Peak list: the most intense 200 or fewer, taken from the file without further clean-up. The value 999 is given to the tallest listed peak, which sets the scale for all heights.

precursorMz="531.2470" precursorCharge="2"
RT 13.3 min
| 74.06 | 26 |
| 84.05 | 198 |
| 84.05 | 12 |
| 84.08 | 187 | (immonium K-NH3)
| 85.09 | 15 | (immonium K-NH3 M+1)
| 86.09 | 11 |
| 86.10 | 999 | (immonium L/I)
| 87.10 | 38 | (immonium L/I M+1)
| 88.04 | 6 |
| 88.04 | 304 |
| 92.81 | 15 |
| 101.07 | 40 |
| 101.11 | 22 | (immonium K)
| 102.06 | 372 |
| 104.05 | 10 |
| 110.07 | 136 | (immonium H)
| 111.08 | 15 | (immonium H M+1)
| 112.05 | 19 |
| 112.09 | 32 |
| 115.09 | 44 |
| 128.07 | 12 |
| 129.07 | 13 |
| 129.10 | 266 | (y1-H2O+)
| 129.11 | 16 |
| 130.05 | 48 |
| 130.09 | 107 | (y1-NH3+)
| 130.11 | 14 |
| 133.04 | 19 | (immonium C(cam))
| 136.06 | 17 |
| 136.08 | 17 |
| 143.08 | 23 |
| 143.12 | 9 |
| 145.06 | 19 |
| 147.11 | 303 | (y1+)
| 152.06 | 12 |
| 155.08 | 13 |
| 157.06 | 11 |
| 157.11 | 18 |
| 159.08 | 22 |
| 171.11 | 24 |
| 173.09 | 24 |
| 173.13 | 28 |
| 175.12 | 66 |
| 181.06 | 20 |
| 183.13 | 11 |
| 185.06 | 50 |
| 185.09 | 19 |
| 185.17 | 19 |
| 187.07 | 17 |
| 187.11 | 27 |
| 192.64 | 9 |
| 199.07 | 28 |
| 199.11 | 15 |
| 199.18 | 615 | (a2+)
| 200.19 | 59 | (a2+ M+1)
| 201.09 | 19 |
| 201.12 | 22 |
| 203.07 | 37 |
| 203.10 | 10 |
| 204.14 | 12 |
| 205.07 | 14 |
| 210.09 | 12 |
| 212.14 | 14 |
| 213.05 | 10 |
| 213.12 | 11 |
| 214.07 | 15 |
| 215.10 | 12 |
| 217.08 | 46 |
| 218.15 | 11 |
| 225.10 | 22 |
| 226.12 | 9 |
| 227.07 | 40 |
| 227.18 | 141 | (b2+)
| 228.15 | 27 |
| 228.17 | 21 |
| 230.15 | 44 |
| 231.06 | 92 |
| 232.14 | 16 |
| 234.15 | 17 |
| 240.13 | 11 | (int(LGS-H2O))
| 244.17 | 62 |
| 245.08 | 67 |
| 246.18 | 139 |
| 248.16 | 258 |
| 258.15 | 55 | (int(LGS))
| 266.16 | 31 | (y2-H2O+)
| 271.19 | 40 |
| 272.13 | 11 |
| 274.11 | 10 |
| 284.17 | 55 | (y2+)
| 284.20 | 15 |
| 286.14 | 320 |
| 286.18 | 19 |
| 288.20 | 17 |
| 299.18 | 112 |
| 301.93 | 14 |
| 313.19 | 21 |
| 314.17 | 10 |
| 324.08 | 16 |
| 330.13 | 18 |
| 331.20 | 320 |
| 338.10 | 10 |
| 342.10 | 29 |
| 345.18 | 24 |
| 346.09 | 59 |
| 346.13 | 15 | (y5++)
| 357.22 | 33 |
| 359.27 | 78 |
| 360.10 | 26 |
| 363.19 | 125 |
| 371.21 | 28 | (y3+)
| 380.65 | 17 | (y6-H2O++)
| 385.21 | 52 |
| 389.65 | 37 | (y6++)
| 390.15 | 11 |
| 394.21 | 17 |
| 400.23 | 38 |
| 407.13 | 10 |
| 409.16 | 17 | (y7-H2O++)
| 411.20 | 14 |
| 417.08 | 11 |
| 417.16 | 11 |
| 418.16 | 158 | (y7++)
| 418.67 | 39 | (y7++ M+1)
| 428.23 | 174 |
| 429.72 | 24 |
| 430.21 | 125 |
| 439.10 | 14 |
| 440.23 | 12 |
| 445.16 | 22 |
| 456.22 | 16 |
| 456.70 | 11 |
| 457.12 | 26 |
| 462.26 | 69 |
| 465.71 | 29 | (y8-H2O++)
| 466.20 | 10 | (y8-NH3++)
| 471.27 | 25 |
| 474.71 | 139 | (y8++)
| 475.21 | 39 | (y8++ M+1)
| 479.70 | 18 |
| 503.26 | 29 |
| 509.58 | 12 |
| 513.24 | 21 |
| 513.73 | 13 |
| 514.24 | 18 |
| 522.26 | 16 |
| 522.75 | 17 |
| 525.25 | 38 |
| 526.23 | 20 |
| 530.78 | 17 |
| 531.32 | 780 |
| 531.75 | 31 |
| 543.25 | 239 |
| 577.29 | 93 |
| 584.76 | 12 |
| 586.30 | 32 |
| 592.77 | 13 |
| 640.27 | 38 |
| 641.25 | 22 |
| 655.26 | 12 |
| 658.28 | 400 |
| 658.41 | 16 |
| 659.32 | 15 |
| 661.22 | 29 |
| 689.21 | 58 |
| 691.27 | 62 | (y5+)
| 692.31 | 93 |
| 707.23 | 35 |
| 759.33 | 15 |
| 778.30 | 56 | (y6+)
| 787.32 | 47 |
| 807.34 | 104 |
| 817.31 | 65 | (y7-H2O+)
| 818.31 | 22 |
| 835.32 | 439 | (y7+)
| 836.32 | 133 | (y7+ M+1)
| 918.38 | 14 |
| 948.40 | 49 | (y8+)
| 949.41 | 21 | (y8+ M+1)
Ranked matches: {"LLGSC(cam)C(cam)SHK": "high, 99%"}
PTMs: carbamidomethylation on C5 and carbamidomethylation on C6
Elemental formula: C42H72N14O14S2
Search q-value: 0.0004
Taxon: Homo sapiens
Observed mass: 1060.479 Da
Residues whose order the peaks leave open: none
Probable second peptide in the scan: RAAEDDEDDDVDTK, charge 3, m/z 531.89; its peaks: 228.15 [b2+], 248.16 [y2+], 299.18 [b3+], 363.19 [y3+], 428.23 [b4+], 462.26 [y4+], 543.25 [b5+], 577.29 [y5+], 658.28 [b6+], 692.31 [y6+], 807.34 [y7+]

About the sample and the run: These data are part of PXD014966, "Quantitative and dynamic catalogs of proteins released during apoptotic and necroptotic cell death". organism=Homo sapiens. The study maps proteins released by human myeloid cells undergoing TNF-induced apoptosis or necroptosis using label-free proteomics in time-course experiments. These runs are total proteomes of cells treated with vehicle, a caspase inhibitor, or TNF plus a SMAC mimetic for 1 to 7 hours. Sample details: time: 1 h; method: label-free. Proteins were cut into peptides with trypsin. The fragmentation method was HCD.